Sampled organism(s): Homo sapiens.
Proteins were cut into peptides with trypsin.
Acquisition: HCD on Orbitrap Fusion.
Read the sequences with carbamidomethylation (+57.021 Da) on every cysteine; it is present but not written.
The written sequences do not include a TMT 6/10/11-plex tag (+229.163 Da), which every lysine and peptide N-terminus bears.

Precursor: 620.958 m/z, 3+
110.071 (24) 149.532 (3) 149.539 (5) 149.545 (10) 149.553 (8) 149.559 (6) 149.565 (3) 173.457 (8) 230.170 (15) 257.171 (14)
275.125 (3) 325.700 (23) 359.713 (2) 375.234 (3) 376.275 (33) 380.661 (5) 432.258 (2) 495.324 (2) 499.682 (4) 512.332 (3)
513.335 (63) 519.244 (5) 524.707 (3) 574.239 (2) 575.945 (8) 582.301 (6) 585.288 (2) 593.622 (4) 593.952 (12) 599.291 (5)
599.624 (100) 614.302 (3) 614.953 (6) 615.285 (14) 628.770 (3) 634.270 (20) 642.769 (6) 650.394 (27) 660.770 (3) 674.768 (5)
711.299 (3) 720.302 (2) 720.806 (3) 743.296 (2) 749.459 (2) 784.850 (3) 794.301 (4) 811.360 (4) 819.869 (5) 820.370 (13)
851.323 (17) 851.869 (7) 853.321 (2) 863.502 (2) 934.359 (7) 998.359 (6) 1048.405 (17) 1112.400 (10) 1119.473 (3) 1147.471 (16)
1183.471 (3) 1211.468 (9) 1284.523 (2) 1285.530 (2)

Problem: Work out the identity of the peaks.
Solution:
imm H	110.071
tag ion	230.170
y2++	257.171
int. HH	275.125
y3++	325.700
y4++	375.234
y1	376.275
y5++	432.258
y2-H2O	495.324
y2	513.335
b2	519.244
y8-CH4SO++	582.301
p-CH4SO+++	599.624
y8++	614.302
p-H2O+++	614.953
p-NH3+++	615.285
b3	634.270
y3	650.394
b9++	674.768
b10++	743.296
y4	749.459
b4	794.301
b5	851.323
y5	863.502
b6-CH4SO	934.359
b6	998.359
b7-CH4SO	1048.405
b7	1112.400
b8-CH4SO	1147.471
a8	1183.471
b8	1211.468
b9-CH4SO	1284.523
b9-CH4SO isotope	1285.530

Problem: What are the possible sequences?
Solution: CEDCGM(+15.99)NVHHK
Posterior probability: 0.99
Other candidates: nothing close

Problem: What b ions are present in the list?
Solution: b2, b3, b4, b5, b6, b7, b8, b9 and b10.

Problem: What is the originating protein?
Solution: Protein kinase C delta type (PRKCD, Q05655), residues 261 to 271.

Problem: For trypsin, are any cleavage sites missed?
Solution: No missed cleavages.